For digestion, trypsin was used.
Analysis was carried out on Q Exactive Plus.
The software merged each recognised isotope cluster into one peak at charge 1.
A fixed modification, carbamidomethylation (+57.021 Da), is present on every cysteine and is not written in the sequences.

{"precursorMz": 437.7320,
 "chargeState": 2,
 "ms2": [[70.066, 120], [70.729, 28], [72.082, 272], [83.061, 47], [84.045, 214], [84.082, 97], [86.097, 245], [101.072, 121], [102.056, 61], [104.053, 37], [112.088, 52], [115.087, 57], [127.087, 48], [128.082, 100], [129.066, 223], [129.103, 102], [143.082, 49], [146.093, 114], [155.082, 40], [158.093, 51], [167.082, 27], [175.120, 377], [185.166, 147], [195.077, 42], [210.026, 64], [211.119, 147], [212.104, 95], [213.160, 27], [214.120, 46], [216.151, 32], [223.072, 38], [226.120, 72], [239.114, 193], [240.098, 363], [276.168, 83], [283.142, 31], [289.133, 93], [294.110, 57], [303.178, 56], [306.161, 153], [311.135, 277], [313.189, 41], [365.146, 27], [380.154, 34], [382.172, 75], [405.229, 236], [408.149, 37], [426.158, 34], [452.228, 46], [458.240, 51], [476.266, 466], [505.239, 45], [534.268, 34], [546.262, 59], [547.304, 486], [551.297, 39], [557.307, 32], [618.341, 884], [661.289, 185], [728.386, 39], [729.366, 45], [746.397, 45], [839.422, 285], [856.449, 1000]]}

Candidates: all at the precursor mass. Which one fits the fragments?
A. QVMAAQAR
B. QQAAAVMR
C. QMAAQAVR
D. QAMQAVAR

B, sequence QQAAAVMR.

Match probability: 0.99
What each peak is:
immonium V 72.082
immonium Q-NH3 84.045
a1 101.072
immonium M 104.053
immonium R-NH3 112.088
int AA-CO 115.087
int AA 143.082
y1-NH3 158.093
y1 175.120
int AAA 214.120
b2-H2O 239.114
b2-NH3 240.098
y2-NH3 289.133
y2 306.161
b3-NH3 311.135
int AAAV 313.189
b4-NH3 382.172
y3 405.229
b5-H2O 452.228
y4 476.266
y5 547.304
b6-H2O 551.297
y6 618.341
y7 746.397